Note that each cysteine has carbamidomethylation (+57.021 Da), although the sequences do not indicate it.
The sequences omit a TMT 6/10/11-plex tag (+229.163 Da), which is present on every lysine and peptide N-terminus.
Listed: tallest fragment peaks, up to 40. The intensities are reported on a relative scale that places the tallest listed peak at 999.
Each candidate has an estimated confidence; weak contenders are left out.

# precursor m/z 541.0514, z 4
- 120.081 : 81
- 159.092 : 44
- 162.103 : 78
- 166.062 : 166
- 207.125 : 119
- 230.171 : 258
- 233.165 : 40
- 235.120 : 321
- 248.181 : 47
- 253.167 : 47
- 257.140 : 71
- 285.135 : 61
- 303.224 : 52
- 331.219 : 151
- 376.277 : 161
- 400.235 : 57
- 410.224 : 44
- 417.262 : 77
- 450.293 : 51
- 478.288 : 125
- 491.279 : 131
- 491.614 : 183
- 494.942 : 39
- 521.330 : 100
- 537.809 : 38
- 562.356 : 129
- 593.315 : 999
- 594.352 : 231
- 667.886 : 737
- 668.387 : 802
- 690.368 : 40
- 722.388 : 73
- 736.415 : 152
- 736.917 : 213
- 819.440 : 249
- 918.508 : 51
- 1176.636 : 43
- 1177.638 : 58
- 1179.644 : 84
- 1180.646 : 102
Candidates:
1) TFDPHFLRVPCWK	0.99
Modified residues: only the fixed ones; Chemical formula: C97[13C]8H155N23[15N]2O22S; Calculated monoisotopic mass: 2160.1708 Da; Precursor error: +2.6 ppm; Explained intensity: 87%; Cleavages seen: 12 of 12; Protein's organism: Mus musculus; Order not fixed by the main ion series: none
What each peak is: 120.08: Imm-F, 159.09: Imm-W, 207.13: int. PH-CO, 230.17: whole tag, 235.12: int. PH, 257.14: int. HF-CO, 285.14: int. HF, 303.22: a1, 331.22: b1, 376.28: y1, 410.22: y4^2+, 417.26: int. FLR, 450.29: a2, 478.29: b2, 491.28: y9^3+, 491.61: y9^3+ iso1, 537.81: y6^2+, 562.36: y2, 593.32: b3, 594.35: y7^2+, 667.89: y8^2+, 668.39: y8^2+ iso1, 690.37: b4, 722.39: y3, 736.42: y9^2+, 736.92: y9^2+ iso1, 819.44: y4, 918.51: y5

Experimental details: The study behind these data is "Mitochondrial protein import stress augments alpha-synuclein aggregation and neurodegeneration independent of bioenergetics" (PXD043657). The sample was taken from Mus musculus. Conditions of this sample: material: spinal cord, Triton X-100 insoluble fraction; extract: 0.5% Triton X-100 insoluble fraction. Digestion of the proteins employed trypsin. MS used: Orbitrap Fusion Lumos.